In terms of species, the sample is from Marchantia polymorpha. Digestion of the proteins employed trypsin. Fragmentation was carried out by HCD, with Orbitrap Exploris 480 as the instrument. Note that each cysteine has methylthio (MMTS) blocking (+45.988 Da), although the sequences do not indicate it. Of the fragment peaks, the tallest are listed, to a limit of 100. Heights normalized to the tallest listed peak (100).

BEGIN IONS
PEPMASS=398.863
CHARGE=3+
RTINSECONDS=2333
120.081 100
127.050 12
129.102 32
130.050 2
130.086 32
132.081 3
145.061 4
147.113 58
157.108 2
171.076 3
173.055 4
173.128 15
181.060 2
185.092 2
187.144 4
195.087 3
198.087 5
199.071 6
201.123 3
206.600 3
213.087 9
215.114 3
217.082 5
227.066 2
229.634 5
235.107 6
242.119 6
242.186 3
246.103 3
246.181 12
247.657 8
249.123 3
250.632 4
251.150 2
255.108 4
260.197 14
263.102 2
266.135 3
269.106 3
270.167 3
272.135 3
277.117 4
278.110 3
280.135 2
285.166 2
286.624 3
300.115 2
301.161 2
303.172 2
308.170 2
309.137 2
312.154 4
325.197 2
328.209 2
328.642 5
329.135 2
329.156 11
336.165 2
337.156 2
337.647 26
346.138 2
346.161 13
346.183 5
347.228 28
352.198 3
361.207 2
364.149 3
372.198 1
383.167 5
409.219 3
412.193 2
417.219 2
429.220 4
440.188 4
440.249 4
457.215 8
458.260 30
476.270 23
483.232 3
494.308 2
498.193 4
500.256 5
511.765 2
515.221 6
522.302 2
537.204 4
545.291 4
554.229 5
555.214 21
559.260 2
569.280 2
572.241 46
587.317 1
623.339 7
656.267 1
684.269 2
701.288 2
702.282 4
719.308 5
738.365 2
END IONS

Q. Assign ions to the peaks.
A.
120.081 imm. F
129.102 y1-H2O
130.086 y1-NH3
145.061 a2
147.113 y1
173.055 b2
173.128 SL-CO internal
199.071 ES-H2O internal
201.123 SL internal
217.082 ES internal
229.634 y4-H2O(2+)
235.107 DF-CO internal
242.186 y2-H2O
249.123 FE-CO internal
260.197 y2
263.102 DF internal
272.135 DR internal
277.117 FE internal
278.110 b5-NH3(2+)
285.166 RQ internal
286.624 b5(2+)
301.161 a3
329.156 b3
346.138 FES-H2O internal
347.228 y3
364.149 FES internal
429.220 a4
440.188 b4-NH3
457.215 b4
458.260 y4-H2O
476.270 y4
511.765 y8(2+)
515.221 DRQD internal
554.229 b5-H2O
555.214 b5-NH3
569.280 y9(2+)
572.241 b5
623.339 y5
702.282 b6-NH3
719.308 b6
738.365 y6

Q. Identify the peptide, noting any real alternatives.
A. GDRQDFESLK
Probability: 99%

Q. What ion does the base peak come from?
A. The signal at m/z 120.081 is annotated imm. F: the immonium ion of phenylalanine.

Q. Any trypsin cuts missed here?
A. 1: after R3.